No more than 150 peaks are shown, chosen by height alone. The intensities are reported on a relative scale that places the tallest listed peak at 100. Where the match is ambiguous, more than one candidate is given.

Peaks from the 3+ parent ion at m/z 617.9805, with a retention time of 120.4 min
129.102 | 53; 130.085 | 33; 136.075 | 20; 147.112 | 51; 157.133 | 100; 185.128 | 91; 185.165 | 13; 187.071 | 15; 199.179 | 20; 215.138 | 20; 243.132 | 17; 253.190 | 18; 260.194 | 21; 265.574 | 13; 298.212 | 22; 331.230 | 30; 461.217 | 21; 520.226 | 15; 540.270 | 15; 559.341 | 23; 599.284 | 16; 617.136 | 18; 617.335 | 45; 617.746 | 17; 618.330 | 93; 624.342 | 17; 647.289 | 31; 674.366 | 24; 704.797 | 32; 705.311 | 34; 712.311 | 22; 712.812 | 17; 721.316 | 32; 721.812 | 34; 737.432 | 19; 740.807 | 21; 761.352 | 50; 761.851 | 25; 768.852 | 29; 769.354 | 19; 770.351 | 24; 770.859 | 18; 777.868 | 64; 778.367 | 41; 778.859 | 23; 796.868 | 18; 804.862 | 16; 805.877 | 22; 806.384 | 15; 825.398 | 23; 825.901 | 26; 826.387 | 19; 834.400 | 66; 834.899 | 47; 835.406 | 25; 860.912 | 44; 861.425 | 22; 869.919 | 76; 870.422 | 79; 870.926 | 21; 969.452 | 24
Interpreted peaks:
m/z 129.102: y_1-H2O
m/z 130.085: y_1-NH3
m/z 147.112: y_1
m/z 157.133: a_2
m/z 185.128: b_2
m/z 187.071: int(DA)
m/z 215.138: int(EI-CO)
m/z 243.132: int(EI)
m/z 260.194: y_2
m/z 298.212: b_3
m/z 331.230: y_3
m/z 559.341: y_5
m/z 599.284: y_11^2
m/z 712.311: y_6
m/z 721.316: y_13^2
m/z 721.812: y_13^2 iso1
m/z 768.852: y_14-H2O^2
m/z 769.354: y_14-H2O^2 iso1
m/z 777.868: y_14^2
m/z 778.367: y_14^2 iso1
m/z 825.398: y_7
m/z 834.400: y_15^2
m/z 834.899: y_15^2 iso1
m/z 835.406: y_15^2 iso2
m/z 860.912: y_16-H2O^2
m/z 869.919: y_16^2
m/z 870.422: y_16^2 iso1
m/z 870.926: y_16^2 iso2
m/z 969.452: y_9
What it could be:
1. IAILDEIDSGLDIDALK with a calcium ion in place of two protons (+37.947 Da); the site is not settled (fairly confident)
Protein: YurY (BATR1942_14270, A0ABN3ZCF9) | Position in protein: 168-184 | Organism: Bacillus atrophaeus

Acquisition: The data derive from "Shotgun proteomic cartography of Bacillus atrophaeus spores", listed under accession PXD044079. Sampled organism(s): Bacillus atrophaeus ATCC 9372. Sample details: strain: ATCC 9372; material: spores; extract: SDS-PAGE single band, trypsin digest. Digestion enzyme: trypsin. Tandem mass spectra were obtained on Q Exactive HF.